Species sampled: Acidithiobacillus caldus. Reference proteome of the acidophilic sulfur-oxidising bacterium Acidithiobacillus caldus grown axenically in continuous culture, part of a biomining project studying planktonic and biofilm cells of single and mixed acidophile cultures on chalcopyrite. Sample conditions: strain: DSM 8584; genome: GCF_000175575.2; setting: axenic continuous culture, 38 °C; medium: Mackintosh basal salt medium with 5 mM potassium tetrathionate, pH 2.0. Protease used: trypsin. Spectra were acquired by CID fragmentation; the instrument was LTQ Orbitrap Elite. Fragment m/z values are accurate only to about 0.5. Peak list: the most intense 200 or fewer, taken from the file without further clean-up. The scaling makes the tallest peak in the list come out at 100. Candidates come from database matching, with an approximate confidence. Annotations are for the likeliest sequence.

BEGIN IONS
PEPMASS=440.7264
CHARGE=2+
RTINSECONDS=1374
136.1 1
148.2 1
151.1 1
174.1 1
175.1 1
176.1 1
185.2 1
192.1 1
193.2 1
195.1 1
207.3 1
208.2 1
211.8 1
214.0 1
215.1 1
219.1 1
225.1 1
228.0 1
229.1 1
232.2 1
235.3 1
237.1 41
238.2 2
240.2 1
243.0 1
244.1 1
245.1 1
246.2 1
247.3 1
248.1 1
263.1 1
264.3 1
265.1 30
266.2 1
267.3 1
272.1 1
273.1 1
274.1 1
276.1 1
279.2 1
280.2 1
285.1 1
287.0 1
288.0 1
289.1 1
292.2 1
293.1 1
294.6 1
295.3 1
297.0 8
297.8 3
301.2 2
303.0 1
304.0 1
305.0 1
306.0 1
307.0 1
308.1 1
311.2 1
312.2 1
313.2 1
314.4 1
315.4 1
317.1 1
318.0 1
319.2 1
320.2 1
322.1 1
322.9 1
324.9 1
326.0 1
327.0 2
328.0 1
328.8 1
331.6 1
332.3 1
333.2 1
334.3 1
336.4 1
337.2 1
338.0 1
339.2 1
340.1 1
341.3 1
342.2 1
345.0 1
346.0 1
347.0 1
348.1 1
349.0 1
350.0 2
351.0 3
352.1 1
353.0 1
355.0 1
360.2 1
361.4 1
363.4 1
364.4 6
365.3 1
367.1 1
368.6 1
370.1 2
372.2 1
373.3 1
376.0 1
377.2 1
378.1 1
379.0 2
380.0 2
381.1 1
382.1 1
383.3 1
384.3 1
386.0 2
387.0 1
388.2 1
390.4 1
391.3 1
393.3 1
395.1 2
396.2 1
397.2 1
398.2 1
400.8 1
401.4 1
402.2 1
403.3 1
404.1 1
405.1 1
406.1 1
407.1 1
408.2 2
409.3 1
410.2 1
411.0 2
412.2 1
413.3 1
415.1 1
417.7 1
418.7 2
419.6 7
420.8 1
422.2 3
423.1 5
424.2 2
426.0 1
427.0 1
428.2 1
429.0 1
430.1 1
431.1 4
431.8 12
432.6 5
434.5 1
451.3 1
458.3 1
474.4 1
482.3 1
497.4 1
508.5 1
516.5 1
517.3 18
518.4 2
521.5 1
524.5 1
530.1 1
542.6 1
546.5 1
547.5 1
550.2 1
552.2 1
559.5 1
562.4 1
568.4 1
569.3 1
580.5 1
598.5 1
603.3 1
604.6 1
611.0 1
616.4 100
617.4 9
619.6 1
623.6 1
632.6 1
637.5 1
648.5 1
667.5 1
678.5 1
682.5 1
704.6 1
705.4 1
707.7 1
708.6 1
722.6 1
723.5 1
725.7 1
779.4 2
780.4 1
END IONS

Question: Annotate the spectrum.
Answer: 301.2 -> y3, 517.3 -> y5, 616.4 -> y6, 265.1 -> b2, 364.4 -> b3, 237.1 -> a2, 431.8 -> precursor-H2O(2+), 365.3 -> b3 isotope, 518.4 -> y5 isotope, 617.4 -> y6 isotope

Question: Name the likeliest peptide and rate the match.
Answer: TYVSEGPK
Confidence in the match: 0.99

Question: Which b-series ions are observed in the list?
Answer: b2 and b3.

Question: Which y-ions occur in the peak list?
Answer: y3, y5 and y6.